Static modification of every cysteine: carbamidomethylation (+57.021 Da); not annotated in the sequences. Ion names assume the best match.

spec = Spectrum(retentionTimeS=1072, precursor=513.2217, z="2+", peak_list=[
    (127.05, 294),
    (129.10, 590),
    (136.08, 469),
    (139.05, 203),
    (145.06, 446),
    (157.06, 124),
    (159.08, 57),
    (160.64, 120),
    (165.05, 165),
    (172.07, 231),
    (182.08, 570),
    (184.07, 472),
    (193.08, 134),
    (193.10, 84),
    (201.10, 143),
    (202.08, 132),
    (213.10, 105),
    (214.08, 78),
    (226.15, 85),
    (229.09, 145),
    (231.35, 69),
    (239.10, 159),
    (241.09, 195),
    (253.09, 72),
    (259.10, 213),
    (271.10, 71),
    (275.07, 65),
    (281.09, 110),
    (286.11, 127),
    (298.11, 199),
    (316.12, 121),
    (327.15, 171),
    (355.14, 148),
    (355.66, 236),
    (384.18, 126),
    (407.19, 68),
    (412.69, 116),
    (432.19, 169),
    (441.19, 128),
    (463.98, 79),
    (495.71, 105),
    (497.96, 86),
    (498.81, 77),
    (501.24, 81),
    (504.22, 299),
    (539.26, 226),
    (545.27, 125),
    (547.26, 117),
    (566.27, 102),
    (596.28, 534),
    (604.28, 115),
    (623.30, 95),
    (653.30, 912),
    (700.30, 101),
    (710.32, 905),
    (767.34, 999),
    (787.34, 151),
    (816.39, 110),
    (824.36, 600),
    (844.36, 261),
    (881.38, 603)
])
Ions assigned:
y_1: 182.08
y_5: 539.26
y_6: 596.28
y_7: 653.30
y_7^2: 327.15
y_8: 710.32
y_8^2: 355.66
y_9: 767.34
y_9^2: 384.18
y_10: 824.36
y_10^2: 412.69
y_11: 881.38
y_11^2: 441.19
b_2: 145.06
b_3: 202.08
b_4: 259.10
b_5: 316.12
b_10: 700.30
b_12: 844.36
y_11-H2O^2: 432.19
b_2-H2O: 127.05
b_3-H2O: 184.07
b_4-H2O: 241.09
b_5-H2O: 298.11
b_6-H2O: 355.14
p-H2O^2: 504.22
int. GGG: 172.07
int. GGGG: 229.09
immonium Y: 136.08
Likeliest peptide: GSGGGGGGGRGSY [98%]
Modified residues: none
Elemental formula: C39H60N16O17
Mass error: -3.3 ppm
Bond coverage: 9 of 12
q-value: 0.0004
Species: Homo sapiens
Order not shown by the fragments: G1-S2, G9-R10, G11-S12

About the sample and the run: The sample derives from Homo sapiens. The sample: strain: HEK 293T; extract: chymotrypsin digest. enzyme=chymotrypsin. Instrument: Q Exactive, HCD.